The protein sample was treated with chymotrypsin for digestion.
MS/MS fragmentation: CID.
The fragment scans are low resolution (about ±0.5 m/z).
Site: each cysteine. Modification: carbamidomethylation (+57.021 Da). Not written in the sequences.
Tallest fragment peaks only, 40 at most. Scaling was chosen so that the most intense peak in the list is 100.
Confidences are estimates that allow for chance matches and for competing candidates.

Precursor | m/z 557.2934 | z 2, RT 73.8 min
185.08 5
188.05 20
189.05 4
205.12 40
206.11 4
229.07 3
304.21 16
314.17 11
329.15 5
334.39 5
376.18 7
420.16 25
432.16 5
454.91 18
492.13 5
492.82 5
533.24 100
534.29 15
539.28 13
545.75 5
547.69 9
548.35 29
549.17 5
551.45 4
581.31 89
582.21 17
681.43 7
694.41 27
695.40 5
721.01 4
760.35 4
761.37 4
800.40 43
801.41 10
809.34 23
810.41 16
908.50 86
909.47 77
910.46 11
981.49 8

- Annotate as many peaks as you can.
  {"420.16": "y4", "533.24": "y5", "800.40": "y8", "185.08": "b2", "314.17": "b3", "581.31": "b6", "694.41": "b7", "809.34": "b8", "981.49": "b10", "548.35": "prec-H2O²⁺", "534.29": "y5 13C", "582.21": "b6 13C", "695.40": "b7 13C", "801.41": "y8 13C", "810.41": "b8 13C"}

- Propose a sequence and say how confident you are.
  {"ALEPGILDTAN": "99%"}

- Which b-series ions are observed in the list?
  b2, b3, b6, b7, b8 and b10.

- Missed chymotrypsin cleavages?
  Missed cleavage count: 2; located after L2 and L7.

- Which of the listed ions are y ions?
  y4, y5 and y8.

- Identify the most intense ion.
  The identity of the m/z 533.24 peak is y5: the last 5 residues (LDTAN), charge 1+.